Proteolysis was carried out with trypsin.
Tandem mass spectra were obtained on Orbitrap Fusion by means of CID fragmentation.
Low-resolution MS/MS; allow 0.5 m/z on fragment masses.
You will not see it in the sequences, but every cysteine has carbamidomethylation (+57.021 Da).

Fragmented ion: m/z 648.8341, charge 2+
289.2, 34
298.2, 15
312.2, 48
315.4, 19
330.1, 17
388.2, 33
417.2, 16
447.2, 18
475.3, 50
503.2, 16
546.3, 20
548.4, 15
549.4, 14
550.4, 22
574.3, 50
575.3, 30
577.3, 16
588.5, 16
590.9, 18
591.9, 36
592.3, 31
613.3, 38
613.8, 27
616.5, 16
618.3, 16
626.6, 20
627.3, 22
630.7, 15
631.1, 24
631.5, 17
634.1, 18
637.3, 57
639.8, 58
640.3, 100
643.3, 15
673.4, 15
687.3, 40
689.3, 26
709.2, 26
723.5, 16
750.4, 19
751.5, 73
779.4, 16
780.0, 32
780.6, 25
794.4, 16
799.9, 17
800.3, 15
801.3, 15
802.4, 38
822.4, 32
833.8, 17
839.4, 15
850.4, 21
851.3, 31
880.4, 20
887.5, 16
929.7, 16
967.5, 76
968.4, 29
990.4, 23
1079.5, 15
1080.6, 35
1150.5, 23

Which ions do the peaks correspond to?
289.2: y(3) | 312.2: b(3)-H2O | 330.1: b(3) | 388.2: y(4) | 417.2: b(4) | 475.3: y(5) | 546.3: b(5) | 588.5: y(6) | 639.8: p-H2O(2+) | 709.2: b(6) | 751.5: y(7) | 794.4: a(7) | 822.4: b(7) | 880.4: y(8) | 967.5: y(9) | 968.4: y(9) isotope | 990.4: b(9)-H2O | 1079.5: b(10) | 1080.6: y(10) | 1150.5: b(11)

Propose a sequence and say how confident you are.
DTLSEYLSVAAK (confidence 99%)

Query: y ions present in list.
y3, y4, y5, y6, y7, y8, y9 and y10.

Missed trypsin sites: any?
The peptide contains none.

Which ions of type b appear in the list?
b3, b4, b5, b6, b7, b10 and b11.